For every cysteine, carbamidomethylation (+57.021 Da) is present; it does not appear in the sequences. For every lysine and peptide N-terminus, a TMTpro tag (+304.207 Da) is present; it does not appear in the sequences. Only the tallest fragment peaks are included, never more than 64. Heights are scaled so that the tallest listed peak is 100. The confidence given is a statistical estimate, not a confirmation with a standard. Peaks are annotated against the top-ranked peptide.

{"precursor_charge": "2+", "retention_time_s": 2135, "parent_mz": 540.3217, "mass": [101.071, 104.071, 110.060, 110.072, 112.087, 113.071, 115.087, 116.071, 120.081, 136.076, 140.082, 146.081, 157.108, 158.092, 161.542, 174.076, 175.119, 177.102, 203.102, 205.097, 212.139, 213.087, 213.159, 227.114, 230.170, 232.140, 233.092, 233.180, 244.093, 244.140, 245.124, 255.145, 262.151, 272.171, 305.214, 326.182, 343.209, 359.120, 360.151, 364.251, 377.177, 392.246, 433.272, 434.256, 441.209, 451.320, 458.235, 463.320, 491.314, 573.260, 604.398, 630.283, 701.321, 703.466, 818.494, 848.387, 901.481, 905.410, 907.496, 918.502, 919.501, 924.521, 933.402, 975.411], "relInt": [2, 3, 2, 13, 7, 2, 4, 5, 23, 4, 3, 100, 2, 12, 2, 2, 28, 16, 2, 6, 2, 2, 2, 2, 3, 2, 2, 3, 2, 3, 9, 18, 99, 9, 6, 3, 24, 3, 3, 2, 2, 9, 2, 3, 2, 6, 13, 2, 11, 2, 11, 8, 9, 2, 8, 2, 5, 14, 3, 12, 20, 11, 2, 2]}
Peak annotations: 175.119: y1 | 262.151: y2 | 377.177: y3 | 392.246: b1 | 491.314: b2 | 604.398: b3 | 703.466: b4 | 818.494: b5 | 157.108: y1-H2O | 158.092: y1-NH3 | 244.140: y2-H2O | 245.124: y2-NH3 | 360.151: y3-NH3 | 458.235: y4-H2O | 364.251: a1 | 463.320: a2 | 112.087: immonium R-NH3 | 305.214: cleaved tag
Hits: {"SVLVDSR": "99%"}
PTMs: only the fixed ones; Chemical formula: C40[13C]7H83N11[15N]2O15; Precursor error: -1.7 ppm; Matched intensity: 38%; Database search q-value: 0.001; Source protein: Zinc phosphodiesterase ELAC protein 2 (ELAC2, Q9BQ52); Position in protein: 347-353; Taxon: Homo sapiens; Observed mass: 1078.629 Da; Termini: one end was not made by the enzyme; Residues the ladder does not order: none

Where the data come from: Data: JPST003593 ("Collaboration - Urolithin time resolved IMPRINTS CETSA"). The sample was taken from Homo sapiens. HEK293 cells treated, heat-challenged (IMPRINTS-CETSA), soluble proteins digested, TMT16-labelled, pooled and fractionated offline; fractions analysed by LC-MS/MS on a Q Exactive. Proteolysis: trypsin. Peptides were fragmented with HCD and the spectra were recorded on Q Exactive.